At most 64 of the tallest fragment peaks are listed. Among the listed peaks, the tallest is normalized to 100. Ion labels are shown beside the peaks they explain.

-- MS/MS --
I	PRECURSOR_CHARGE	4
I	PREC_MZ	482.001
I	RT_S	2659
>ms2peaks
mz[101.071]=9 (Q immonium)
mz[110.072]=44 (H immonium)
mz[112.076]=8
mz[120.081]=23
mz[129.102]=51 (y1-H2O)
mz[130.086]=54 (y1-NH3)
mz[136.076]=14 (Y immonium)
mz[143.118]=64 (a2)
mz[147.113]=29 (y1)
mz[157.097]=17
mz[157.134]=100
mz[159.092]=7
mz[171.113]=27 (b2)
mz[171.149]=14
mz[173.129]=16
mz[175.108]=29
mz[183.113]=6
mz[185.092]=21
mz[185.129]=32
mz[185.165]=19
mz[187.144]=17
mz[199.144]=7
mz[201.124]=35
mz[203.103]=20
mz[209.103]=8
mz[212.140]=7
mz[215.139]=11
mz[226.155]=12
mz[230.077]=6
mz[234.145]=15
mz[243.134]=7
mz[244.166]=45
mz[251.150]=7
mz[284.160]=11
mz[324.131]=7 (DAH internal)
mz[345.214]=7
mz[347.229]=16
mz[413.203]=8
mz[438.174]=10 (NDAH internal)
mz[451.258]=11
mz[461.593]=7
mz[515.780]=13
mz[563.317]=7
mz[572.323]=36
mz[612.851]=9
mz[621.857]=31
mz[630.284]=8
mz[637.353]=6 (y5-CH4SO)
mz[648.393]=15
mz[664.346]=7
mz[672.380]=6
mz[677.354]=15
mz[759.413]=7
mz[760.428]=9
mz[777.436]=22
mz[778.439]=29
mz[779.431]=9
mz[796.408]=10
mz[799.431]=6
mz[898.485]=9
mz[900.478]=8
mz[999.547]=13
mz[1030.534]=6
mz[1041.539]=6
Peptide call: VAVNDAHLLQYNHRM(ox)K
Conf.: about even
Not ruled out: -

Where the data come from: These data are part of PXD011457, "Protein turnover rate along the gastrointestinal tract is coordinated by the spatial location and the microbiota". The sample material stems from Mus musculus. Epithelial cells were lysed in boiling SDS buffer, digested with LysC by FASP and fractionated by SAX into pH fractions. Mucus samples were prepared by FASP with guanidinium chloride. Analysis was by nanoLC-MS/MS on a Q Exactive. Experimental condition: fraction: SAX fraction pH 11. Peptides were fragmented with HCD.